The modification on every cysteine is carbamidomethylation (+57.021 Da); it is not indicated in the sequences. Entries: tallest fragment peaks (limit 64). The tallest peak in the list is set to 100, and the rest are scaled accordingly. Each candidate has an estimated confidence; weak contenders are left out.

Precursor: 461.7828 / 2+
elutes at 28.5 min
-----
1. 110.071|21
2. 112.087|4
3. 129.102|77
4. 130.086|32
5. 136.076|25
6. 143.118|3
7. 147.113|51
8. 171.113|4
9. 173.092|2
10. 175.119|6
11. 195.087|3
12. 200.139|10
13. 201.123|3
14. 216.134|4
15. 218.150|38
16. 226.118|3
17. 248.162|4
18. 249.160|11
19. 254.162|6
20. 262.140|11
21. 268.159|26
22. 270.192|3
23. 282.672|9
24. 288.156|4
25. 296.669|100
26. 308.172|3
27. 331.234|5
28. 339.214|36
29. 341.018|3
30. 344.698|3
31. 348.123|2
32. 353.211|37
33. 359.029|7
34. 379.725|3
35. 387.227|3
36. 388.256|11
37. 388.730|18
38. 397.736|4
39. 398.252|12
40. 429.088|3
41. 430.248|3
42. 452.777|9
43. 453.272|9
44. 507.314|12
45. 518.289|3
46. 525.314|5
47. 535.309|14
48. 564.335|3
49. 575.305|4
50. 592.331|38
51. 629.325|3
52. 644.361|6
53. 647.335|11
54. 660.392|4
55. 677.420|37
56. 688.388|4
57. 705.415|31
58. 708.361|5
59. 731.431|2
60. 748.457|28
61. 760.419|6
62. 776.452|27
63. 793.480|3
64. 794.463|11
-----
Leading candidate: RLQHGLAK
Estimated probability: 0.99
Lower-ranked matches: none
Modifications: none
Monoisotopic mass: 921.5508 Da
Precursor mass error: +0.2 ppm
Backbone bonds with an ion: 6 of 7
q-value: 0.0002
Interpreted peaks: immonium H (110.071); immonium R-17 (112.087); y1-18 (129.102); y1-17 (130.086); internal GL-28 (143.118); y1 (147.113); internal GL (171.113); internal HG (195.087); y2-18 (200.139); y2-17 (201.123); y2 (218.150); b4^2+ (268.159); b2 (270.192); b5-17^2+ (288.156); b5^2+ (296.669); internal HGL (308.172); y3 (331.234); b6-17^2+ (344.698); b6^2+ (353.211); b7-18^2+ (379.725); y4 (388.256); b7^2+ (388.730); b3 (398.252); parent-18^2+ (452.777); parent-17^2+ (453.272); a4 (507.314); b4-17 (518.289); y5 (525.314); b4 (535.309); a5 (564.335); b5-17 (575.305); b5 (592.331); a6 (677.420); b6-17 (688.388); b6 (705.415); a7 (748.457); b7 (776.452)

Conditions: The enzyme used for digestion was trypsin. MS2 spectra: HCD, acquired on Orbitrap Exploris 480.